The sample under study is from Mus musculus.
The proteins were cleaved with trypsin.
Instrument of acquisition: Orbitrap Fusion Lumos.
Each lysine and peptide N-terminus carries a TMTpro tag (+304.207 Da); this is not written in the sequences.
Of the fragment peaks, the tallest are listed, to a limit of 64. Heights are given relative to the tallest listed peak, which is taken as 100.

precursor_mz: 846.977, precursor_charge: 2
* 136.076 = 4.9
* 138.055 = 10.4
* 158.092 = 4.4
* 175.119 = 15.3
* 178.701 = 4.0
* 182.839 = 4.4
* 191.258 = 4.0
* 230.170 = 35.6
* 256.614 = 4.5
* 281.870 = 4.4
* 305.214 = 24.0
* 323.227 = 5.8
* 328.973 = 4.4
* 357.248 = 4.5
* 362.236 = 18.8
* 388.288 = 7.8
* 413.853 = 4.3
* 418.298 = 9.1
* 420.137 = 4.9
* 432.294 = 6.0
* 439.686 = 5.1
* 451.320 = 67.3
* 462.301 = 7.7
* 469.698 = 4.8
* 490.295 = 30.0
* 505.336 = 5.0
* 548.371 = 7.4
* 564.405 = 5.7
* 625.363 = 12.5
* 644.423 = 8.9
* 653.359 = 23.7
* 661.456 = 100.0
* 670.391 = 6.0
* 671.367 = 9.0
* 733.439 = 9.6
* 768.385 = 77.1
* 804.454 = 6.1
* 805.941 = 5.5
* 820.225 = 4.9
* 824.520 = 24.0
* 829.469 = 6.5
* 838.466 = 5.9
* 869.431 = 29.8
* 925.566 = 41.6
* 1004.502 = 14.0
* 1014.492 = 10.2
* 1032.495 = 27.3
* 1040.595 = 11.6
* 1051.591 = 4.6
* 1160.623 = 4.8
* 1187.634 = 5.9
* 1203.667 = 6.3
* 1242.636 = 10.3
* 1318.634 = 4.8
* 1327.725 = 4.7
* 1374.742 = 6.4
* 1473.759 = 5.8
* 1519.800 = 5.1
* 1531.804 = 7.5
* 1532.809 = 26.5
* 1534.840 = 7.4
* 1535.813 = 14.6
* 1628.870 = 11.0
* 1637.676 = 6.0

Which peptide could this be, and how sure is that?
GQYN[+0.9840]TYPIK
Certainty: near certain

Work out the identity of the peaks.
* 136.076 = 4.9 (immonium Y)
* 138.055 = 10.4 (?)
* 158.092 = 4.4 (?)
* 175.119 = 15.3 (?)
* 178.701 = 4.0 (?)
* 182.839 = 4.4 (?)
* 191.258 = 4.0 (?)
* 230.170 = 35.6 (?)
* 256.614 = 4.5 (?)
* 281.870 = 4.4 (?)
* 305.214 = 24.0 (whole tag)
* 323.227 = 5.8 (?)
* 328.973 = 4.4 (?)
* 357.248 = 4.5 (?)
* 362.236 = 18.8 (b1)
* 388.288 = 7.8 (?)
* 413.853 = 4.3 (?)
* 418.298 = 9.1 (?)
* 420.137 = 4.9 (?)
* 432.294 = 6.0 (?)
* 439.686 = 5.1 (?)
* 451.320 = 67.3 (y1)
* 462.301 = 7.7 (a2)
* 469.698 = 4.8 (?)
* 490.295 = 30.0 (b2)
* 505.336 = 5.0 (?)
* 548.371 = 7.4 (?)
* 564.405 = 5.7 (y2)
* 625.363 = 12.5 (a3)
* 644.423 = 8.9 (?)
* 653.359 = 23.7 (b3)
* 661.456 = 100.0 (y3)
* 670.391 = 6.0 (?)
* 671.367 = 9.0 (?)
* 733.439 = 9.6 (?)
* 768.385 = 77.1 (b4)
* 804.454 = 6.1 (?)
* 805.941 = 5.5 (?)
* 820.225 = 4.9 (?)
* 824.520 = 24.0 (y4)
* 829.469 = 6.5 (?)
* 838.466 = 5.9 (p-NH3 2+)
* 869.431 = 29.8 (b5)
* 925.566 = 41.6 (y5)
* 1004.502 = 14.0 (a6)
* 1014.492 = 10.2 (b6-H2O)
* 1032.495 = 27.3 (b6)
* 1040.595 = 11.6 (y6)
* 1051.591 = 4.6 (?)
* 1160.623 = 4.8 (?)
* 1187.634 = 5.9 (?)
* 1203.667 = 6.3 (y7)
* 1242.636 = 10.3 (b8)
* 1318.634 = 4.8 (?)
* 1327.725 = 4.7 (?)
* 1374.742 = 6.4 (?)
* 1473.759 = 5.8 (?)
* 1519.800 = 5.1 (?)
* 1531.804 = 7.5 (?)
* 1532.809 = 26.5 (?)
* 1534.840 = 7.4 (?)
* 1535.813 = 14.6 (?)
* 1628.870 = 11.0 (?)
* 1637.676 = 6.0 (?)

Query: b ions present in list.
b1, b2, b3, b4, b5, b6 and b8.

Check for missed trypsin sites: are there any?
Zero missed sites.

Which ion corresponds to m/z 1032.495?
At m/z 1032.495 the ion is b6, which denotes the first 6 residues (GQYNTY), charge 1+.